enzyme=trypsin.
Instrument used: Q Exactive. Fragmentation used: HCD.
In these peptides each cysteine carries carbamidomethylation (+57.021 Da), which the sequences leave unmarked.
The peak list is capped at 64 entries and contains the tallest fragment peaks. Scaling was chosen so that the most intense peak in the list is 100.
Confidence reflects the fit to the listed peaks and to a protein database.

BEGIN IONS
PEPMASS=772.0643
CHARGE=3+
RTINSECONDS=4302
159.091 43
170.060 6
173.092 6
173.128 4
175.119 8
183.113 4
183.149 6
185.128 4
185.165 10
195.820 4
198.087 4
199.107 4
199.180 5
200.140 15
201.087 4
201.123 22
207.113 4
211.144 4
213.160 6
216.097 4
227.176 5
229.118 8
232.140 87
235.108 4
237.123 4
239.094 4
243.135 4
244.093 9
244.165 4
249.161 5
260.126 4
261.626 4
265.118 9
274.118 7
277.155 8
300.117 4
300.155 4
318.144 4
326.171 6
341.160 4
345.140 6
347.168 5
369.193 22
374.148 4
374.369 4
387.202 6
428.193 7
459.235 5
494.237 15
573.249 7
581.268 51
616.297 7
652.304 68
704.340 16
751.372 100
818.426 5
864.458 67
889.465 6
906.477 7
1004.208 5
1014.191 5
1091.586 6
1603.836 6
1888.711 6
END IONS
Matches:
#1 LSWATYLASTENIIVASFDGR, 0.99
Modifications: none
Monoisotopic mass: 2313.1641 Da
Intensity explained: 80%
Cleavages seen: 12 of 20
Neutral mass: 2313.171 Da
Order taken from the database: L1-S2, A4-A8, S9-E11, N12-I13
Ions assigned: 159.091 -> imm W, 173.092 -> AT internal, 173.128 -> a2, 175.119 -> y1, 183.113 -> b2-18, 185.128 -> LA internal, 185.165 -> IV-28 internal, 199.180 -> II-28 internal, 201.123 -> b2, 207.113 -> SF-28 internal, 213.160 -> IV internal, 216.097 -> EN-28 internal, 227.176 -> II internal, 232.140 -> y2, 235.108 -> SF internal, 237.123 -> TY-28 internal, 244.093 -> EN internal, 249.161 -> YL-28 internal, 260.126 -> AST internal, 265.118 -> TY internal, 274.118 -> SW internal, 277.155 -> YL internal, 318.144 -> y6-17^2, 345.140 -> TEN internal, 347.168 -> y3, 369.193 -> b3-18, 387.202 -> b3, 494.237 -> y4, 581.268 -> y5, 652.304 -> y6, 704.340 -> b6-18, 751.372 -> y7, 864.458 -> y8, 906.477 -> b8, 1091.586 -> y10